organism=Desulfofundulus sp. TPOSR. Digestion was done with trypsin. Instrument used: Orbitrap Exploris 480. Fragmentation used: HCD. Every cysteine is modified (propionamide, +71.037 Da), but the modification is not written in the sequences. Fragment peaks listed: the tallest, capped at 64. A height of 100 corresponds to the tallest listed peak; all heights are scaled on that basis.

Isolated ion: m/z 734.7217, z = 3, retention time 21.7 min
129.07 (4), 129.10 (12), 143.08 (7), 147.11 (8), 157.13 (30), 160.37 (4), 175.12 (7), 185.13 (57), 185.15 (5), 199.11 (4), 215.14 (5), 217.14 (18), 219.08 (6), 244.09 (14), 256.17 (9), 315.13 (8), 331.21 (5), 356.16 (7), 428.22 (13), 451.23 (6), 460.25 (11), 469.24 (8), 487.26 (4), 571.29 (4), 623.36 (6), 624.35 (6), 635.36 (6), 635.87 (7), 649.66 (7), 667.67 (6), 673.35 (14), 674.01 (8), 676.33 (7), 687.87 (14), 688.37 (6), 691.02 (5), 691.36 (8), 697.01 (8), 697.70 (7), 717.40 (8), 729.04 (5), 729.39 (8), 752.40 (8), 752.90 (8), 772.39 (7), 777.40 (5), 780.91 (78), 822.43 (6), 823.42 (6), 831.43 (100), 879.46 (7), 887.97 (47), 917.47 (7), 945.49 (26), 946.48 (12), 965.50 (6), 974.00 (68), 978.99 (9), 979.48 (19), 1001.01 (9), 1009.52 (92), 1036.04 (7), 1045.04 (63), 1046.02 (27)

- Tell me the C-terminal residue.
  R, arginine.

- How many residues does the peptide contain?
  21 amino acid residues.

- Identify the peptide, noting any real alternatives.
  IAAGDLTGEEVSVKTRDEVGR 99%

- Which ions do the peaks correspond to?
    129.07 internal AG
  143.08 internal AA
  157.13 a2
  175.12 y1
  185.13 b2
  215.14 internal LT
  244.09 internal AGD
  256.17 b3
  315.13 internal AAGD
  331.21 y3
  428.22 b5
  460.25 y4
  673.35 y19³⁺
  687.87 y12²⁺
  752.40 y13²⁺
  752.90 y13²⁺ isotope
  780.91 y14²⁺
  822.43 y15-H2O²⁺
  831.43 y15²⁺
  879.46 y16-NH3²⁺
  887.97 y16²⁺
  945.49 y17²⁺
  974.00 y18²⁺
  1001.01 y19-NH3²⁺
  1009.52 y19²⁺
  1036.04 y20-H2O²⁺
  1045.04 y20²⁺